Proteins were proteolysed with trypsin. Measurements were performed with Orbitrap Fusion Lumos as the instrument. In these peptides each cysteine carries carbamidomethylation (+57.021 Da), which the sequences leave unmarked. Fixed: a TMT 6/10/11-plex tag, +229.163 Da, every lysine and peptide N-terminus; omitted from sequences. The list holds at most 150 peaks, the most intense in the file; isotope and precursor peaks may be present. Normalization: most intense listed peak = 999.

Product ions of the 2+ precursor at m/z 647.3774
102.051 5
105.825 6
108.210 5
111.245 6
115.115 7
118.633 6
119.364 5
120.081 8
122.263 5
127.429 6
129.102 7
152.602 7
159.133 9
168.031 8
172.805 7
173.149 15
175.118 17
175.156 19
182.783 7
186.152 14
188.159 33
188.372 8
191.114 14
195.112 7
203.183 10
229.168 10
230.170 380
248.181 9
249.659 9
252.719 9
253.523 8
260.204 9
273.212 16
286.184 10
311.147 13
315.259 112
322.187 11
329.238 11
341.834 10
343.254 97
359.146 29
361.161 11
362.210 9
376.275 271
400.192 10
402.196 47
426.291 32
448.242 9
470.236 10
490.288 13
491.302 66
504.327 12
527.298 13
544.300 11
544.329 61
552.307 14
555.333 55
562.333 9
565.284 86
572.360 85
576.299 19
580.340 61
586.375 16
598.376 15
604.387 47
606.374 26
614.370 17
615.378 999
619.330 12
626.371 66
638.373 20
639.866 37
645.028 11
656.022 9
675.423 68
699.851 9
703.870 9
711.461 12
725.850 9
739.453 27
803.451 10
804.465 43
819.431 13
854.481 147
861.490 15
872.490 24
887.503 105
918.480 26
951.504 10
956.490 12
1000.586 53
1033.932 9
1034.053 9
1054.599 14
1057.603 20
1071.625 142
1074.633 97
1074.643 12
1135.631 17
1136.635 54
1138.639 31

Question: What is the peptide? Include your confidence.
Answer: LM[+15.9949]EALDK
Reliability: 0.99
Lower-ranked matches: nothing close

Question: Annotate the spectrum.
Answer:
- tag ion, 230.170
- a1, 315.259
- b1, 343.254
- y1, 376.275
- b2-CH4SO, 426.291
- b2, 490.288
- y2, 491.302
- b3-CH4SO, 555.333
- y3-H2O, 586.375
- y3, 604.387
- parent-CH4SO++, 615.378
- b3, 619.330
- b4-CH4SO, 626.371
- parent-H2O++, 638.373
- y4, 675.423
- b5-CH4SO, 739.453
- b5, 803.451
- y5, 804.465
- b6-CH4SO, 854.481
- y6-CH4SO, 887.503
- b6, 918.480
- y6, 951.504

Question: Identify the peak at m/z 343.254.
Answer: Ion b1 is the peak at m/z 343.254: the first residue (L), charge 1+.